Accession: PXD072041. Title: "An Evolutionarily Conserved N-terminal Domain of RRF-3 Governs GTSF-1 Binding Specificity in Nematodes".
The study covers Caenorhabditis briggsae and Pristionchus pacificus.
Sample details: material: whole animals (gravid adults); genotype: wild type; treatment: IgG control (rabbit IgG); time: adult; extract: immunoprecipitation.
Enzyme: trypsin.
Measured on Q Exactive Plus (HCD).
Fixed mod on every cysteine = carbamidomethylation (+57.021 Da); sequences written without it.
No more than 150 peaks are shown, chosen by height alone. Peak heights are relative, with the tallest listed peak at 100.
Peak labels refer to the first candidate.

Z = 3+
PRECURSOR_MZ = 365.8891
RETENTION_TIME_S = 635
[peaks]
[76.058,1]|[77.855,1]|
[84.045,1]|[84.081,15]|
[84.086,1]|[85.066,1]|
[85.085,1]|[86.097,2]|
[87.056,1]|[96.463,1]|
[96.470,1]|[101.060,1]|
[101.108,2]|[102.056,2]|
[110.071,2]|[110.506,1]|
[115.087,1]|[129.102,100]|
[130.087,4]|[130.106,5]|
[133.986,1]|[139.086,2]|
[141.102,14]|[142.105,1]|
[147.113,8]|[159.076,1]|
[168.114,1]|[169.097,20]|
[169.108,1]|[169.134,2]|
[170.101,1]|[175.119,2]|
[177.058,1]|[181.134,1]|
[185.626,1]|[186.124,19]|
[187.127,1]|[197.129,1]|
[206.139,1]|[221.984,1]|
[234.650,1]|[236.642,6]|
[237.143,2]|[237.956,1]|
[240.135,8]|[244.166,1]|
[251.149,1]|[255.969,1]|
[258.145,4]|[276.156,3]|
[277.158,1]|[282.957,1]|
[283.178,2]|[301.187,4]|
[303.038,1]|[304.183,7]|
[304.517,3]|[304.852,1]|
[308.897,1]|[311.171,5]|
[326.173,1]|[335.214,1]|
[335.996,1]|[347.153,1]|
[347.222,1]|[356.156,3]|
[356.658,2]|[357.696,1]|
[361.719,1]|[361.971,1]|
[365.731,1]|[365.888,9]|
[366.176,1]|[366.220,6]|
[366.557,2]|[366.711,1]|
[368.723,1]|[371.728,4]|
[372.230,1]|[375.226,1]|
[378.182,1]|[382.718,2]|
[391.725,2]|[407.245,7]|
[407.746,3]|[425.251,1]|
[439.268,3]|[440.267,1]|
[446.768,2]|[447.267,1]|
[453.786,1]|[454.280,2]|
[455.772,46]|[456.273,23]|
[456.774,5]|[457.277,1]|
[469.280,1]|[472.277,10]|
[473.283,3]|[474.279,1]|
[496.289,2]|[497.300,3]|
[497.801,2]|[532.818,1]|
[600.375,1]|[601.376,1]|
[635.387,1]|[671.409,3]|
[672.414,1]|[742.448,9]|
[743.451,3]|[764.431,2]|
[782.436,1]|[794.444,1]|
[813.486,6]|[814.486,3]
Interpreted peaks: 147.113 = y(1) | 276.156 = y(2) | 375.226 = y(3) | 472.277 = y(4) | 236.642 = y(4)²⁺ | 600.375 = y(5) | 671.409 = y(6) | 742.448 = y(7) | 371.728 = y(7)²⁺ | 813.486 = y(8) | 407.245 = y(8)²⁺ | 455.772 = y(9)²⁺ | 186.124 = b(2) | 283.178 = b(3) | 425.251 = b(5) | 496.289 = b(6) | 129.102 = y(1)-H2O | 130.087 = y(1)-NH3 | 258.145 = y(2)-H2O | 446.768 = y(9)-H2O²⁺ | 168.114 = b(2)-H2O | 169.097 = b(2)-NH3 | 240.135 = b(6)-NH3²⁺ | 304.183 = b(7)-NH3²⁺ | 365.888 = p³⁺ | 169.134 = internal-PV-CO | 197.129 = internal-PV | 311.171 = internal-PAAA | 326.173 = internal-PVE | 439.268 = internal-PAAAK | 84.045 = immonium E-H2O | 84.081 = immonium K-NH3 | 101.108 = immonium K | 102.056 = immonium E | 85.085 = immonium K-NH3 M+1 | 130.106 = y(1)-H2O M+1 | 170.101 = b(2)-NH3 M+1 | 187.127 = b(2) M+1 | 237.143 = y(4)²⁺ M+1 | 277.158 = y(2) M+1 | 366.220 = p³⁺ M+1 | 366.557 = p³⁺ M+2 | 372.230 = y(7)²⁺ M+1 | 407.746 = y(8)²⁺ M+1 | 440.267 = internal-PAAAK M+1 | 447.267 = y(9)-H2O²⁺ M+1 | 456.273 = y(9)²⁺ M+1 | 456.774 = y(9)²⁺ M+2 | 457.277 = y(9)²⁺ M+3 | 473.283 = y(4) M+1 | 601.376 = y(5) M+1 | 672.414 = y(6) M+1 | 743.451 = y(7) M+1 | 814.486 = y(8) M+1
Top hit: GKPAAAKPVEK
How sure: 99%
Also possible: -
Modified residues: none; Chemical formula: C49H86N14O14; Monoisotopic mass: 1094.6448 Da; Bonds covered: 9 of 10